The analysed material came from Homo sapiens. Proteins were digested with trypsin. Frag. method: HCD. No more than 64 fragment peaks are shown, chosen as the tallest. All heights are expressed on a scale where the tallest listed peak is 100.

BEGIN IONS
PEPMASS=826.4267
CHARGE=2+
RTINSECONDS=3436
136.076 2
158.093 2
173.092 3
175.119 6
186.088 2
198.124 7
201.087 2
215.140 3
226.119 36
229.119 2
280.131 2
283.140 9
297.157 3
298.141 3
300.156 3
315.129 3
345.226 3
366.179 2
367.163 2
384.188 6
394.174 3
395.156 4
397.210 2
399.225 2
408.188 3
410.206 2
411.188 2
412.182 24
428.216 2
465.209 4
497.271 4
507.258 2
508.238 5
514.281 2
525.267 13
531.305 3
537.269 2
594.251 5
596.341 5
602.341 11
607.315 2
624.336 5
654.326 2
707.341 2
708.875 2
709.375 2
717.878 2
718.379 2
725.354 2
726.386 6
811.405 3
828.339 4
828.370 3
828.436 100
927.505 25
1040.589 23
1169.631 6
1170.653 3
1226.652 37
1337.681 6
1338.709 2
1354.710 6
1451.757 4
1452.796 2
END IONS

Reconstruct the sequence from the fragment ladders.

Precursor m/z = 826.4267, charge = 2+, neutral mass = 1650.839 Da.

y ions read from the C-terminal end; the starting point is water plus a proton (19.018):
y1 175.119: +156.101 = R
y3 345.226: +170.107 = a mass that would fit A + V, or G + L/I
y4 531.305: +186.079 = W
y5 602.341: +71.036 = A
y7 828.436: +226.095 = a mass that would fit E + P
y8 927.505: +99.069 = V
y9 1040.589: +113.084 = L/I
y10 1169.631: +129.042 = E
y11 1226.652: +57.021 = G
y12 1354.710: +128.058 = Q
y13 1451.757: +97.047 = P
Gap from the last y ion to MH+: 200.09 = a mass that would fit A + E

With a proton (1.007) as the starting point, the b ladder from the N-terminus reads:
b2 201.087: +200.080 = a mass that would fit A + E
b3 298.141: +97.054 = P

From these steps alone: {200.080}PQGELV{226.095}AW{170.107}R. Mass does not tell L from I, so L stands for either.

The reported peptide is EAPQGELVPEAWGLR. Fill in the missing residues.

EA weighs 200.080, for the gap of 200.080.
PE weighs 226.095, for the gap of 226.095.
GL weighs 170.106, for the gap of 170.107.
Peptide mass: 1650.837 Da (calculated).

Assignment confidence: 99%
Annotated peaks: y1-NH3 (158.093), a2 (173.092), y1 (175.119), internal-QG (186.088), internal-PQ-CO (198.124), b2 (201.087), internal-PQ (226.119), b3-H2O (280.131), internal-PQG (283.140), internal-APQ (297.157), b3 (298.141), internal-GEL (300.156), internal-QGE (315.129), y3 (345.226), internal-VPEA (397.210), internal-GELV (399.225), b4-H2O (408.188), internal-PQGE (412.182), internal-QGEL (428.216), b5-H2O (465.209), y4-NH3 (514.281), internal-PQGEL (525.267), y4 (531.305), b6-H2O (594.251), y5 (602.341), internal-PQGELV (624.336), internal-PEAWGL (654.326), b7-H2O (707.341), y13-NH3²⁺ (717.878), y13-NH3²⁺ isotope (718.379), y13²⁺ (726.386), y7-NH3 (811.405), y7 (828.436), y8 (927.505), y9 (1040.589), y10 (1169.631), y11 (1226.652), y12-NH3 (1337.681), y12 (1354.710), y13 (1451.757)